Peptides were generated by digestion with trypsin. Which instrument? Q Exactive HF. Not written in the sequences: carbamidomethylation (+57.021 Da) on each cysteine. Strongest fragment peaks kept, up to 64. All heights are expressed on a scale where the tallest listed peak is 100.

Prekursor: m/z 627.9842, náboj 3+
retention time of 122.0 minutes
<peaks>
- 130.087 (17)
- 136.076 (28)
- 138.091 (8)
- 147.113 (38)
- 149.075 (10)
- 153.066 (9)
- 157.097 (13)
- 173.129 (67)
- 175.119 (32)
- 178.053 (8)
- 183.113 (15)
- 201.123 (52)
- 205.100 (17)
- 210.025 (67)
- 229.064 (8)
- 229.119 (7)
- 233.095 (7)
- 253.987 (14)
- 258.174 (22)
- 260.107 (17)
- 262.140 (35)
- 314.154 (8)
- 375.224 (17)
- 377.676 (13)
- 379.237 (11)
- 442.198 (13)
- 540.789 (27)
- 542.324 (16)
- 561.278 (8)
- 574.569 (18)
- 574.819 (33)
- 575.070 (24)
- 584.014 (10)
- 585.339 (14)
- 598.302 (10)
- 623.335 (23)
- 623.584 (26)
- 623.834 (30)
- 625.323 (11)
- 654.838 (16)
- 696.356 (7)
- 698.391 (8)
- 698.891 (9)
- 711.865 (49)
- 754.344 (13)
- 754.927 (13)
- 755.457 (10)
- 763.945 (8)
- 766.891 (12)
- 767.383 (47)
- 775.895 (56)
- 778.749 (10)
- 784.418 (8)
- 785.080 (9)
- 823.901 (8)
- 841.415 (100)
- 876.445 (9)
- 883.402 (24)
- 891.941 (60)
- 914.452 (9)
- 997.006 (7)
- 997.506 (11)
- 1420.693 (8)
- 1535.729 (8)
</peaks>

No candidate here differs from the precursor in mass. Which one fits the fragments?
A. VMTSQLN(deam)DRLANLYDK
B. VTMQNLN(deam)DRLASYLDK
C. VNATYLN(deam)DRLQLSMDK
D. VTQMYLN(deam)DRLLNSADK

Result: B, VTMQNLN(deam)DRLASYLDK.

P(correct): 98%
Marked peaks: 841.42 = y14^2+, 173.13 = a2, 891.94 = y15^2+, 775.90 = y13^2+, 201.12 = b2, 711.87 = y12^2+, 767.38 = y13-NH3^2+, 147.11 = y1, 262.14 = y2, 136.08 = immonium Y, 540.79 = y9^2+, 130.09 = y1-NH3, 260.11 = MQ internal, 375.22 = y3, 205.10 = TM-CO internal, 654.84 = y11^2+, 183.11 = b2-H2O, 766.89 = y13-H2O^2+, 625.32 = y5, 598.30 = y10^2+, 561.28 = y14^3+, 314.15 = b3-H2O, 233.10 = TM internal, 229.12 = LN(deam) internal, 696.36 = y6